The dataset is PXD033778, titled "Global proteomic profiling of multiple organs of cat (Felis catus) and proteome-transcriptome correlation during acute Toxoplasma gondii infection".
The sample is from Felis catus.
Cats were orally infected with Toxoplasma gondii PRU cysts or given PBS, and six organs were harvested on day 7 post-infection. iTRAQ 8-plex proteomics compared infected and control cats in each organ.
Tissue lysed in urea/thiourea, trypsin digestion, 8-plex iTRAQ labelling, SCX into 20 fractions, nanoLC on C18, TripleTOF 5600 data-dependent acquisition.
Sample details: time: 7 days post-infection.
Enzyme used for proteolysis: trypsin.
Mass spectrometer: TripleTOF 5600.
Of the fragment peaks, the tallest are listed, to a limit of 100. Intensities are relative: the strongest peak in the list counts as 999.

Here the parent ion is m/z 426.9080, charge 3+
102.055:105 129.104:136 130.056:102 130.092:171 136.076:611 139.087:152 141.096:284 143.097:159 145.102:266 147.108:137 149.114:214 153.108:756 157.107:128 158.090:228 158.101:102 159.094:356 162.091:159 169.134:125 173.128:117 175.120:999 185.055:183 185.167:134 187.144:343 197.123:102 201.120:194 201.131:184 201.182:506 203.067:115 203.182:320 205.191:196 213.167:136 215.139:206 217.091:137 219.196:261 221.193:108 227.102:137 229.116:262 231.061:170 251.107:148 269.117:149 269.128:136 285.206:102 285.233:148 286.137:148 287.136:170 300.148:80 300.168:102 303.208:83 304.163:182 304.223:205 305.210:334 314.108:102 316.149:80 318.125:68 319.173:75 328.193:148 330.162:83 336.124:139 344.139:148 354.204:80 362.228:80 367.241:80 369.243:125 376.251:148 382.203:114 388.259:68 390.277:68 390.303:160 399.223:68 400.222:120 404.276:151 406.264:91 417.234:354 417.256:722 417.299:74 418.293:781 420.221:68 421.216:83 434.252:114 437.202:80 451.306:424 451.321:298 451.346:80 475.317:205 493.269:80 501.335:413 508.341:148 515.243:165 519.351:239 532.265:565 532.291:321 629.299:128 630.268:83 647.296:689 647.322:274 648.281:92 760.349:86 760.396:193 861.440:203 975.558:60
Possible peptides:
#1 (itraq8)-LTLDDIER (prob. 0.99)
Chemical formula: C48[13C]7H95N14[15N]O19 | Precursor mass error: -8.8 ppm | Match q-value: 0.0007 | Protein: Ubiquitin-like protein 4A (SLC10A3, A0ABI7VT17) | Location: 619-626 | Species: Felis catus
Labelled peaks: 175.120 is y1 | 304.163 is y2 | 532.265 is y4 | 647.296 is y5 | 760.396 is y6 | 861.440 is y7 | 418.293 is b1 | 519.351 is b2 | 975.558 is b6 | 157.107 is y1-18 | 158.090 is y1-17 | 287.136 is y2-17 | 400.222 is y3-17 | 515.243 is y4-17 | 629.299 is y5-18 | 630.268 is y5-17 | 501.335 is b2-18 | 390.303 is a1 | 102.055 is imm(E)